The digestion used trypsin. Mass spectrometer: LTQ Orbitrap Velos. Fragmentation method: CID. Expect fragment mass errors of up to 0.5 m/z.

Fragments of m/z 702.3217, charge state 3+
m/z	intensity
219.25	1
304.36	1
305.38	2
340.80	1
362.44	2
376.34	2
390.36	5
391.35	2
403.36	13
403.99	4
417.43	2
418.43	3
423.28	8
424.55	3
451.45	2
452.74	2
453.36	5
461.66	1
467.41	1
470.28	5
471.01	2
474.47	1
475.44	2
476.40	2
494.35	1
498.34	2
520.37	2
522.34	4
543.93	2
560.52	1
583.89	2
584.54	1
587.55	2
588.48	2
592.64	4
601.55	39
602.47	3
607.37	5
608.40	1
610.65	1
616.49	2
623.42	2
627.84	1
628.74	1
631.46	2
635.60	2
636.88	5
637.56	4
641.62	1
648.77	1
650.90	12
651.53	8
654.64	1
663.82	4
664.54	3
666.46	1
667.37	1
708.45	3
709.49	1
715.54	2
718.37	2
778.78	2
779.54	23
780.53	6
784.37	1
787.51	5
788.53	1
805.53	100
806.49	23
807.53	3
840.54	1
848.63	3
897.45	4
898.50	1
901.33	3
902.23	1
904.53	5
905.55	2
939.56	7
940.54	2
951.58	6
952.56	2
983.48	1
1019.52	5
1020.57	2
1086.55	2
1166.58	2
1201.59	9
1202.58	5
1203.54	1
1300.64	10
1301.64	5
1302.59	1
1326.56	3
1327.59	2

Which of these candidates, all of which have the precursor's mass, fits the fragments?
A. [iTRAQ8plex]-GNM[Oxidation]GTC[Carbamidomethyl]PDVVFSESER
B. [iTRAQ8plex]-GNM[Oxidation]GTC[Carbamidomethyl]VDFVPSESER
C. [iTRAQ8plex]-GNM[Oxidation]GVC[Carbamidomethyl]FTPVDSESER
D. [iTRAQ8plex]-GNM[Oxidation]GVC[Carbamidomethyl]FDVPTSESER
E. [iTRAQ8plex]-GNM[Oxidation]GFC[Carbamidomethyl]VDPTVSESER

Choice D, [iTRAQ8plex]-GNM[Oxidation]GVC[Carbamidomethyl]FDVPTSESER. Matched b and y fragment ions: 8 for A, 9 for B, 15 for C, 22 for D and 14 for E.

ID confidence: 99%
Assigned peaks: 403.36 -> y7++, 452.74 -> y8++, 476.40 -> b2, 520.37 -> y4, 601.55 -> b8++, 607.37 -> y5, 608.40 -> y5 isotope, 623.42 -> b3, 650.90 -> b9++, 663.82 -> y11++, 708.45 -> y6, 709.49 -> y6 isotope, 779.54 -> b5, 780.53 -> b5 isotope, 787.51 -> y7-H2O, 788.53 -> y7-H2O isotope, 805.53 -> y7, 806.49 -> y7 isotope, 904.53 -> y8, 905.55 -> y8 isotope, 939.56 -> b6, 940.54 -> b6 isotope, 1019.52 -> y9, 1020.57 -> y9 isotope, 1201.59 -> b8, 1202.58 -> b8 isotope, 1300.64 -> b9, 1301.64 -> b9 isotope, 1326.56 -> y11, 1327.59 -> y11 isotope